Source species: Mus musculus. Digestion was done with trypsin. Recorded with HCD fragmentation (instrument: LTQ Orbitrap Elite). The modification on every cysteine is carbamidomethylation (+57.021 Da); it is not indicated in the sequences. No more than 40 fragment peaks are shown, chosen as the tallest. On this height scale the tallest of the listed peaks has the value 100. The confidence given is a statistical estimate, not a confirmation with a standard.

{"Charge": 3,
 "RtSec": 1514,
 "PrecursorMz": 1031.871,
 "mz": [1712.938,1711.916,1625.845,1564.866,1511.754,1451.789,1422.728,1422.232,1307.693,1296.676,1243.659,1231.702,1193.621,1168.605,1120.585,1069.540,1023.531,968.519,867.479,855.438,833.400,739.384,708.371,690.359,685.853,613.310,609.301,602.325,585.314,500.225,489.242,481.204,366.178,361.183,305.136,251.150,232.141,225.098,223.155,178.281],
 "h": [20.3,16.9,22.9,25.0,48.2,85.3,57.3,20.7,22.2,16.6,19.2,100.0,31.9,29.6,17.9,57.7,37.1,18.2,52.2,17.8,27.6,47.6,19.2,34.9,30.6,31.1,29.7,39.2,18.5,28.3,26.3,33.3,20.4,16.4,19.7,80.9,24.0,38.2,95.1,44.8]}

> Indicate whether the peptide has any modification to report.
No modification to report.

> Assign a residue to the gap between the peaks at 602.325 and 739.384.
The two peaks differ by 137.059; this matches histidine (H), residue mass 137.059.

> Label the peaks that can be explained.
223.155	a2
251.150	b2
1069.540	y9
1422.728	b25-H2O^2
867.479	y7
1511.754	y13
739.384	y6
602.325	y5
690.359	b6-H2O
481.204	b4
1193.621	y21^2
685.853	b12^2
609.301	b5
1168.605	y10
489.242	y4
232.141	y2
1422.232	y25^2
366.178	b3
708.371	b6
968.519	b8
855.438	b7
1296.676	y11
361.183	y3

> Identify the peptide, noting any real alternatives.
HIDDKVFLTTAEVISQQVSDKHLQEGR (firm, 99%)
Probable second peptide in the scan: HSQFIGYPITLFVEKER [z=2] - b2 225.098, b4 500.225, b5 613.310, b7 833.400, y10 1231.702, y12 1451.789, y13 1564.866